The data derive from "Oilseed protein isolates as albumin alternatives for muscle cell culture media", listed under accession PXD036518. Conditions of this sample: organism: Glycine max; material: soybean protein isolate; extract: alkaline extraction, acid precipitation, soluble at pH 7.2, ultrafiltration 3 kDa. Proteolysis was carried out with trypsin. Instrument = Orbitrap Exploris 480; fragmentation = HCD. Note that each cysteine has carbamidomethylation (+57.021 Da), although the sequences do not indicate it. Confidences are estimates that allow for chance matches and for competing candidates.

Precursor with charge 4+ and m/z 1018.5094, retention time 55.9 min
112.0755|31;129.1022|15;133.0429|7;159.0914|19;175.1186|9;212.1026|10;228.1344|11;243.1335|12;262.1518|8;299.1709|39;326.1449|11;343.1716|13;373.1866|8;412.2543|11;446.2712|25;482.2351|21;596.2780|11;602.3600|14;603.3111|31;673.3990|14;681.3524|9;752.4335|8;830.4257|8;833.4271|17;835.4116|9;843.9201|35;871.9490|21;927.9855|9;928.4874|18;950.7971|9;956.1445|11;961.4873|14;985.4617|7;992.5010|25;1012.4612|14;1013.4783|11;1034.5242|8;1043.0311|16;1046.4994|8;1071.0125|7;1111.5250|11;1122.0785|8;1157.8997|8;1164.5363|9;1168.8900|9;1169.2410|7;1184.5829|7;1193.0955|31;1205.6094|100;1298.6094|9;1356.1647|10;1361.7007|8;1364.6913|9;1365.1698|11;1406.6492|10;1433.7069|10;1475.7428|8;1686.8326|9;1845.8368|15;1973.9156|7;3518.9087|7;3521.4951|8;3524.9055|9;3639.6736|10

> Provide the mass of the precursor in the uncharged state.
Take the m/z, subtract 1.00728, multiply what remains by 4, and you get 4070.008 Da.

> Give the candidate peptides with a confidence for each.
LNALKPDNRIESEGGFIETWNPNNK[Formyl]PFQCAGVALSR
Estimated confidence: 90%

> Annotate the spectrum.
133.0429 is immonium C(cam), 159.0914 is immonium W, 175.1186 is y1, 212.1026 is NP internal, 228.1344 is b2, 243.1335 is IE internal, 262.1518 is y2, 299.1709 is b3, 326.1449 is NPN internal, 373.1866 is PFQ internal, 412.2543 is b4, 446.2712 is y4, 482.2351 is PNNK[Formyl] internal, 602.3600 is y6, 603.3111 is y11^2, 673.3990 is y7, 681.3524 is y12^2, 752.4335 is b7, 833.4271 is y8, 835.4116 is y15-NH3^2, 843.9201 is y15^2, 927.9855 is b17^2, 928.4874 is b17^2 13C, 956.1445 is b25^3, 961.4873 is y9, 985.4617 is y17-NH3^2, 992.5010 is b18^2, 1034.5242 is b19-NH3^2, 1043.0311 is b19^2, 1184.5829 is b21-NH3^2, 1193.0955 is b21^2, 1205.6094 is y11, 1361.7007 is y12, 1433.7069 is b25^2, 1475.7428 is y13, 1686.8326 is y15

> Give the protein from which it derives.
Glycinin G2 (GY2, P04405, Glycine max), residues 33 to 68; the same sequence is also encoded elsewhere (other genes: 1).

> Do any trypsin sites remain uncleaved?
1, C-terminal to R9.